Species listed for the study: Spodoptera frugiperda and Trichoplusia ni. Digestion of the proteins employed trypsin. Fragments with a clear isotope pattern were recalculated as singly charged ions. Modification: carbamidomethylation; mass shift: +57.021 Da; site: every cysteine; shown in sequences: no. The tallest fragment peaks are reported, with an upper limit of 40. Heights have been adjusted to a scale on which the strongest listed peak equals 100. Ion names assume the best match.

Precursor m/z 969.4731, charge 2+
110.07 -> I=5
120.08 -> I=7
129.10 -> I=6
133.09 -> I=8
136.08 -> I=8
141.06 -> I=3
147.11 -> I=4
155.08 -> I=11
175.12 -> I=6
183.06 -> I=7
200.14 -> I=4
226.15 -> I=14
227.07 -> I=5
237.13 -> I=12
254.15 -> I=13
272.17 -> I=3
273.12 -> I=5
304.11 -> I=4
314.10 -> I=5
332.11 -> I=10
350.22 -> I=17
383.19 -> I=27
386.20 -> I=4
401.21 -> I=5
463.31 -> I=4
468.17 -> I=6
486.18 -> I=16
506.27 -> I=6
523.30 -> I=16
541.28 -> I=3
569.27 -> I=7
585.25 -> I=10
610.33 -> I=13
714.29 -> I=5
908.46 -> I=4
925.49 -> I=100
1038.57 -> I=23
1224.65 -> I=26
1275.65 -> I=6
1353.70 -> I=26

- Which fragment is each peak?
  175.12 y(1); 272.17 y(2); 523.30 y(5); 610.33 y(6); 925.49 y(9); 1038.57 y(10); 1224.65 y(11); 1353.70 y(12); 332.11 b(3); 486.18 b(5); 585.25 b(6); 714.29 b(7); 506.27 y(5)-17; 908.46 y(9)-17; 227.07 b(2)-18; 314.10 b(3)-18; 468.17 b(5)-18; 304.11 a(3); 155.08 int(PG); 254.15 int(PGV); 383.19 int(PGVE); 569.27 int(PGVEW); 120.08 F immonium

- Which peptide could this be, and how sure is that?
    (ac)-SDSPGVEWLPAFSPGPPR [0.99]

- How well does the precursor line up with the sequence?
  Taking 969.4732 as the calculated m/z, the error equals -0.1 ppm.

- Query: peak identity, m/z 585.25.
  m/z 585.25 = b(6); the first 6 residues (SDSPGV), charge 1+.

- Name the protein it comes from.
  Forkhead box protein J3-like (LOC118268999, A0A9R0D4B7, Spodoptera frugiperda), residues 2 to 19; it is shared, with other genes numbering 2.